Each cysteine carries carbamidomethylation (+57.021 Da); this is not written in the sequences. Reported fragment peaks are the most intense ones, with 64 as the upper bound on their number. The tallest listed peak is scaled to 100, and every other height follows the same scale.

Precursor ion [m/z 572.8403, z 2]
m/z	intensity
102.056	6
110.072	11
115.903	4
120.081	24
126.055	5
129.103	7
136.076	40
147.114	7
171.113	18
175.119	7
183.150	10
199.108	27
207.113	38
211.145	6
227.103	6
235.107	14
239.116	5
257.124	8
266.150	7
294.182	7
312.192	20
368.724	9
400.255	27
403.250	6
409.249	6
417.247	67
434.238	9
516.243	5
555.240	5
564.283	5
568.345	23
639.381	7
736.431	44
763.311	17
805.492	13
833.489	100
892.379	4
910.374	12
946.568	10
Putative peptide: TPLPPAPAPK[+27.9949]K 90%
Molecular formula: C54H89N13O14
Mass error: +0.7 ppm
Explained intensity: 63%
Bonds covered: 7 of 10
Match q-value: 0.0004
Organism: Saccharomyces cerevisiae
Neutral mass: 1143.666 Da
Fragment ions: 129.10 [y1-H2O], 147.11 [y1], 171.11 [a2], 183.15 [PL-CO internal], 199.11 [b2], 211.15 [PL internal], 266.15 [PPA internal], 294.18 [b3-H2O], 312.19 [b3], 368.72 [y7++], 400.26 [y3], 409.25 [b4], 417.25 [y8++], 434.24 [PPAPA internal], 568.35 [y5], 639.38 [y6], 736.43 [y7], 833.49 [y8], 946.57 [y9]

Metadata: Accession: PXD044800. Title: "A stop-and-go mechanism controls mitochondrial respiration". The sample under study is from Saccharomyces cerevisiae. The sample: material: mitochondria. The proteins underwent trypsin digestion. Instrument for these spectra: Orbitrap Exploris 480.